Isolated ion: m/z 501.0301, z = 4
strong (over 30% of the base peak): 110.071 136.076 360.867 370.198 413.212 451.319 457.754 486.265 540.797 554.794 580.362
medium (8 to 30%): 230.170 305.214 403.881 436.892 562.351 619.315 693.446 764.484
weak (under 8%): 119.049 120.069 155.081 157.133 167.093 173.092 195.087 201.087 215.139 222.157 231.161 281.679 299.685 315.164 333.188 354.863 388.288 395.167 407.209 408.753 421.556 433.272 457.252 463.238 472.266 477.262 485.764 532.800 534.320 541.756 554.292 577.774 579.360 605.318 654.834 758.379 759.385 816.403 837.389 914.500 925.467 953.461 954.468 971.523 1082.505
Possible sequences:
1) [TMTpro]-RGPPSDGHEALEK[TMTpro]: 99%
Modified residues: a TMTpro tag on the N-terminus and a TMTpro tag on K13; Monoisotopic mass: 2000.0936 Da; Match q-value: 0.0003
Ions assigned: 110.07 is imm H, 155.08 is GP internal, 167.09 is GH-28 internal, 173.09 is EA-28 internal, 195.09 is GH internal, 201.09 is EA internal, 231.16 is b1^2, 281.68 is y2-18^2, 299.69 is b3-17^2, 305.21 is tag ion, 370.20 is b8^3, 395.17 is GHEA internal, 413.21 is b9^3, 436.89 is b10^3, 451.32 is y1, 457.75 is b6^2, 477.26 is b7-18^2, 486.27 is b7^2, 554.79 is b8^2, 562.35 is y2-18, 580.36 is y2, 619.32 is b9^2, 654.83 is b10^2, 693.45 is y3, 764.48 is y4, 914.50 is b6, 971.52 is b7

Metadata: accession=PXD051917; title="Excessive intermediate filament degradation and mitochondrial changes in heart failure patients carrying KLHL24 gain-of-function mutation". Biological source: Homo sapiens. Digestion enzyme: trypsin. Mass spectrometer: Orbitrap Exploris 480. Fragmentation method: HCD.